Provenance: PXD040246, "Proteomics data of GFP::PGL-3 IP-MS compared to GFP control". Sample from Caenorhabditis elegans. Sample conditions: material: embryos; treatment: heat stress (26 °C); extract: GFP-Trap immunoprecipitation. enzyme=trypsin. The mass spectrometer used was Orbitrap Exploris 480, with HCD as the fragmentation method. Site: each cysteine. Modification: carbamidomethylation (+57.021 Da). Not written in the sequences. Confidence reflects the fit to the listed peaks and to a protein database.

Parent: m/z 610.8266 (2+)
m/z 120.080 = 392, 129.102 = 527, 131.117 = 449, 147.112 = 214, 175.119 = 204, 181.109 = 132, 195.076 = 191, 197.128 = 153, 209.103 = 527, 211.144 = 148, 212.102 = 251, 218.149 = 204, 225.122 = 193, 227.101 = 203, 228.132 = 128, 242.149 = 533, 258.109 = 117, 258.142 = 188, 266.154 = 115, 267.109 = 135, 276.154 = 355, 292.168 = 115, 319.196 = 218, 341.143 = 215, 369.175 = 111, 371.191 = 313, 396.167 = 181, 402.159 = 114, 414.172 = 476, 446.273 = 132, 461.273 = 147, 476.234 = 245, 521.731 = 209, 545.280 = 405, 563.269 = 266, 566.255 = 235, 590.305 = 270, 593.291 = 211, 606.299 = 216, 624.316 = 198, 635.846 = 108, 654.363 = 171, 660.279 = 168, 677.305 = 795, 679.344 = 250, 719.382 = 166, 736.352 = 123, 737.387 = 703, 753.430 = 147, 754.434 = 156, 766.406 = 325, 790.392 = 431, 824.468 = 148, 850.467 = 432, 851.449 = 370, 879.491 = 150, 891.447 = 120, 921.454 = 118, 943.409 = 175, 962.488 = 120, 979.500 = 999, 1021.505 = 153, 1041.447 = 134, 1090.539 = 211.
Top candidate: IQELFEAATAK
Conf.: very high, 99%
Monoisotopic mass: 1219.6449 Da; Matched intensity: 37%; Cleavages seen: 8 of 10; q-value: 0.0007; From protein: Bromo domain-containing protein (pbrm-1, G5EEY5); Residues: 137-147; Measured neutral mass: 1219.639 Da
Fragment annotation:
y1 147.112
y2 218.149
y3 319.196
y5 461.273
y6 590.305
y7 737.387
y8 850.467
y9 979.500
b2 242.149
b3 371.191
y1-18 129.102
y7-18 719.382
y9-17 962.488
y10-17 1090.539
y10-18^2 545.280
b2-17 225.122
immonium F 120.080